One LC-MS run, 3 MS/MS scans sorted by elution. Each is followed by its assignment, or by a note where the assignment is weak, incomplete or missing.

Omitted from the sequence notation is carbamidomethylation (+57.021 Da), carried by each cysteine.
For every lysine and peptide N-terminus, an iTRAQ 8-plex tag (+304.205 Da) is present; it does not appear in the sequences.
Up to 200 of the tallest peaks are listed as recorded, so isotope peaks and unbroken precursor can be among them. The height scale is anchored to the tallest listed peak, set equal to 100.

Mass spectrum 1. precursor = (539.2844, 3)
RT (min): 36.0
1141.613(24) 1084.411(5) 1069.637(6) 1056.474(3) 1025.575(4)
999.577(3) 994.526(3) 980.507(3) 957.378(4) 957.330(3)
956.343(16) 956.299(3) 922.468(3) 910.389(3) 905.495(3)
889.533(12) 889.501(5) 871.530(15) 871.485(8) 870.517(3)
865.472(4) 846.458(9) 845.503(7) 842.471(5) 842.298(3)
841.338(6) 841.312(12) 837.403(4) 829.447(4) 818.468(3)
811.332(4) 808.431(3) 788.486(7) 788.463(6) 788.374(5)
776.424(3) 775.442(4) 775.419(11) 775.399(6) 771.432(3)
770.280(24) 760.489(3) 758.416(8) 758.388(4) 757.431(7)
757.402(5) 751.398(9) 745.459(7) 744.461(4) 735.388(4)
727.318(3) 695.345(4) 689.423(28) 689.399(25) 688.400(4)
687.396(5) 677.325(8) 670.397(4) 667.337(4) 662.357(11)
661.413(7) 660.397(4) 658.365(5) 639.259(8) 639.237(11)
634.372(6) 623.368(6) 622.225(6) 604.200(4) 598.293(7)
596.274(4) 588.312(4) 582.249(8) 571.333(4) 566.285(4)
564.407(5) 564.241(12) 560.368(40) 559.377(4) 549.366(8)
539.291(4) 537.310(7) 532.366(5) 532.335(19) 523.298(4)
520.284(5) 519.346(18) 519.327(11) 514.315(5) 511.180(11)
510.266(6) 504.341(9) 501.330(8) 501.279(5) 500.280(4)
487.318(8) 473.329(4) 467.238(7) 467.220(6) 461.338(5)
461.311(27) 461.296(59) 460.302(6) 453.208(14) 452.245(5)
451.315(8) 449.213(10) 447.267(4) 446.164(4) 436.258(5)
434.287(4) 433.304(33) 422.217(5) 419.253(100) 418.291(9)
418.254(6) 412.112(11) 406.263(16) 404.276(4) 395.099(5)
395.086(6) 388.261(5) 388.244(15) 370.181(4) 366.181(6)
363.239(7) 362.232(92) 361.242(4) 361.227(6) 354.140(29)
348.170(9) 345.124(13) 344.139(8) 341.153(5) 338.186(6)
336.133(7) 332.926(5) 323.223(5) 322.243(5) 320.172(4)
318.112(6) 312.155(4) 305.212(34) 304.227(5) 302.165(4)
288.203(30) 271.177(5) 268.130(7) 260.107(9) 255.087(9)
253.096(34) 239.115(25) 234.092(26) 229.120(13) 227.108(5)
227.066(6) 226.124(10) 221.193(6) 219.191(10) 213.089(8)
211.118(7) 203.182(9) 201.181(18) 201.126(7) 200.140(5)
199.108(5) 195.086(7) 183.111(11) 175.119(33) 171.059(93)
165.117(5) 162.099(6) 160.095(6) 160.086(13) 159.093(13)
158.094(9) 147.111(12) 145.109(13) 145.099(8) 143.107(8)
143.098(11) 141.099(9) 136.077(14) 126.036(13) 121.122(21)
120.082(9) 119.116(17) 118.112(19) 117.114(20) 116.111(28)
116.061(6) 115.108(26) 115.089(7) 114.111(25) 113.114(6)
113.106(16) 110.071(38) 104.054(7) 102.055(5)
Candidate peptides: no peptide assigned

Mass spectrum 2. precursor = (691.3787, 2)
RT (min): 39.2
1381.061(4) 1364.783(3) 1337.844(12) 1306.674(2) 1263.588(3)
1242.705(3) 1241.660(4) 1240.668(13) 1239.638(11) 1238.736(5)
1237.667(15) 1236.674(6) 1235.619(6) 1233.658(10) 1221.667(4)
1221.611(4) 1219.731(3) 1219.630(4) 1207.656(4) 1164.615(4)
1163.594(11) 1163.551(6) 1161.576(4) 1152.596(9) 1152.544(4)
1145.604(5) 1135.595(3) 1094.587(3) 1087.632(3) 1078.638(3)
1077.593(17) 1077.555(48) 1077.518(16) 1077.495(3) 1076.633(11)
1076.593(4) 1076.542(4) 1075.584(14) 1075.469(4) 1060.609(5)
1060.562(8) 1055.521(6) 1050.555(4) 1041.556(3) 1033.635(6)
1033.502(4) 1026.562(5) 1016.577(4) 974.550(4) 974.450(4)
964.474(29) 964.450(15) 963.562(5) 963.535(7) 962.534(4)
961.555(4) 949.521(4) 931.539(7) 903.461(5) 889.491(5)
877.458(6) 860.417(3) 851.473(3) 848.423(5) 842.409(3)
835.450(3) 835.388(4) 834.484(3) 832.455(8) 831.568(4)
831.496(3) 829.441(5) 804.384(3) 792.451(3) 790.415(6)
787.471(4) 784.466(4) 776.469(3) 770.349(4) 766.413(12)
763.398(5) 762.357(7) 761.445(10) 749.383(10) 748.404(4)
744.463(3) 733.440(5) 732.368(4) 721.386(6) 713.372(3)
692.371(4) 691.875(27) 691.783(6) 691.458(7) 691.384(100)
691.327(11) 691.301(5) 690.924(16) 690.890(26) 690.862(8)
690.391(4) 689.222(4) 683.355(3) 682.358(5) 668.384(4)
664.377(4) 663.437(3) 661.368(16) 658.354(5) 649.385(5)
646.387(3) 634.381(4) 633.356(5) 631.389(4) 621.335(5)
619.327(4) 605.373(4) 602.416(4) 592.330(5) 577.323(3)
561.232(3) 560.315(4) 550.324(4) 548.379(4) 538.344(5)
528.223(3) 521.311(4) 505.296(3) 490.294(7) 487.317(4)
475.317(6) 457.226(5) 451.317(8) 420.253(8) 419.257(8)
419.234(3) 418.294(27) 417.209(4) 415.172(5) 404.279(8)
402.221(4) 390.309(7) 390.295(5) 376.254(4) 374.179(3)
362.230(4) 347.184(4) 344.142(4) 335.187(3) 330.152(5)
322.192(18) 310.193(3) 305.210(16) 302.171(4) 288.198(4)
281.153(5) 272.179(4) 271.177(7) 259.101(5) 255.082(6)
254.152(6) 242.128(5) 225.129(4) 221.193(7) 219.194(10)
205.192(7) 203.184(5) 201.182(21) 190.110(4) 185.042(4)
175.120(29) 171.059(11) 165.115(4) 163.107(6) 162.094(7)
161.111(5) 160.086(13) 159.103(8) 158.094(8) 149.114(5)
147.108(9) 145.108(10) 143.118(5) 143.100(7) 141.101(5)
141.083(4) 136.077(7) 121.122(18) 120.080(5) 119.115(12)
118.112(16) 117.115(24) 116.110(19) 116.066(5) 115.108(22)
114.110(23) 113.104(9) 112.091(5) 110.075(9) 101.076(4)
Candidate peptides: {"ISSELEMLR": "80%"}
Interpreted peaks:
113.104  reporter ion
114.110  reporter ion
115.108  reporter ion
116.110  reporter ion
117.115  reporter ion
118.112  reporter ion
119.115  reporter ion
121.122  reporter ion
158.094  y(1)-NH3
175.120  y(1)
271.177  y(2)-NH3
390.295  a(1)
402.221  y(3)-NH3
418.294  b(1)
487.317  b(2)-H2O
661.368  y(5)
691.384  precursor++
790.415  y(6)
834.484  b(5)
860.417  y(7)-NH3
877.458  y(7)
963.535  b(6)
964.474  y(8)
1076.542  b(7)-H2O
1094.587  b(7)
1207.656  b(8)

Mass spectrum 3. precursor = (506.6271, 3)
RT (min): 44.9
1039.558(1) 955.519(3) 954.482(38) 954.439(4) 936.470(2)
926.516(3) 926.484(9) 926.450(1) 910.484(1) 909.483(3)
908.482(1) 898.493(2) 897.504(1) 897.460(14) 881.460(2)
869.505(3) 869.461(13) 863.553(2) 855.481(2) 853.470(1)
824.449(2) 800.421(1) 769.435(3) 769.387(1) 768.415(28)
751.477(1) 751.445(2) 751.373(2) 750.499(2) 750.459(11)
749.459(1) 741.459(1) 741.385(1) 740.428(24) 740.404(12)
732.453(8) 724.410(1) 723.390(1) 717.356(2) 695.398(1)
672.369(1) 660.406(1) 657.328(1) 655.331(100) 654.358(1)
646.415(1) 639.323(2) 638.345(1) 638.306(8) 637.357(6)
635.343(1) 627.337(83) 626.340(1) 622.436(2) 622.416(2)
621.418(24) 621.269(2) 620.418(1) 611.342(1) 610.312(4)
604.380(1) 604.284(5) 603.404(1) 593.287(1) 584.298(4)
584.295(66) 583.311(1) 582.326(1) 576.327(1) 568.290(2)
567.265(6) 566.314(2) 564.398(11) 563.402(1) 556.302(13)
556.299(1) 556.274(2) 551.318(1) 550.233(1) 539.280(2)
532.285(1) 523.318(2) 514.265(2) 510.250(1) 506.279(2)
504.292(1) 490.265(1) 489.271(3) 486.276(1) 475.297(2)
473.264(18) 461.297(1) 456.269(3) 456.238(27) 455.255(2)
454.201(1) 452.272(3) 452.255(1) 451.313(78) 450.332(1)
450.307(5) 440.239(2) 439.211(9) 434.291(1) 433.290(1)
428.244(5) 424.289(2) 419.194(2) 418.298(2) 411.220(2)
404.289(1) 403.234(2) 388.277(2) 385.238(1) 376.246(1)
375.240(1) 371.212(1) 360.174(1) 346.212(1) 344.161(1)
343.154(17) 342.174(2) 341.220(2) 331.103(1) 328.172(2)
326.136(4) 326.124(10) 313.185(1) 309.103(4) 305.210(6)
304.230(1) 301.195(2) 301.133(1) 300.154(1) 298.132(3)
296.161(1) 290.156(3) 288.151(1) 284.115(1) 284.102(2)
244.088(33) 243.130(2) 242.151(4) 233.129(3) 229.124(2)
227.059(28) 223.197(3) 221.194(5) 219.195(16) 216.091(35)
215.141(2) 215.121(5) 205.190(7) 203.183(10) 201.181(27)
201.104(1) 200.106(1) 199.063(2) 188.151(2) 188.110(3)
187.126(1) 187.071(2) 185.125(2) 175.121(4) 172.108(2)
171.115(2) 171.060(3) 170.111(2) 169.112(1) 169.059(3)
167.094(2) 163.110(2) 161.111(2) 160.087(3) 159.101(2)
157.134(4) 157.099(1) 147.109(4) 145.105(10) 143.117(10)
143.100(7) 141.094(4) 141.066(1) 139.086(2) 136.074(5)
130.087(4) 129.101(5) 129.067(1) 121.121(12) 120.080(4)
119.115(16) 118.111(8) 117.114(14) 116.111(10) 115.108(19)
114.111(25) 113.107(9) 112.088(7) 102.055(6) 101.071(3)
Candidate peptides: {"ASFGTEGLK": "30%"}
Interpreted peaks:
102.055  immonium E
113.107  reporter ion
114.111  reporter ion
115.108  reporter ion
116.111  reporter ion
117.114  reporter ion
118.111  reporter ion
119.115  reporter ion
121.121  reporter ion
300.154  internal EGL
305.210  whole tag
434.291  y(1)-NH3
451.313  y(1)
564.398  y(2)
603.404  y(3)-H2O
621.418  y(3)
622.416  y(3) isotope
732.453  y(4)-H2O
750.459  y(4)
768.415  b(5)
869.461  a(6)
897.460  b(6)
926.484  a(7)
936.470  b(7)-H2O
954.482  b(7)

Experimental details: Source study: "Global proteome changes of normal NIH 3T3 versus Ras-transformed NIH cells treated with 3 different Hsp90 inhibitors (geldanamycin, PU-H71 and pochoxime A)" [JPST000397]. The sample was taken from Mus musculus. The sample: material: cultured fibroblast cells; time: 24 h treatment; medium: DMEM with 10% fetal bovine serum; mixed in run: normal NIH-3T3 and Ras-transformed NIH-3T3 cells treated with vehicle (DMSO), geldanamycin, PU-H71 or pochoxime A. Proteolysis was carried out with trypsin. MS/MS acquired on TripleTOF 5600.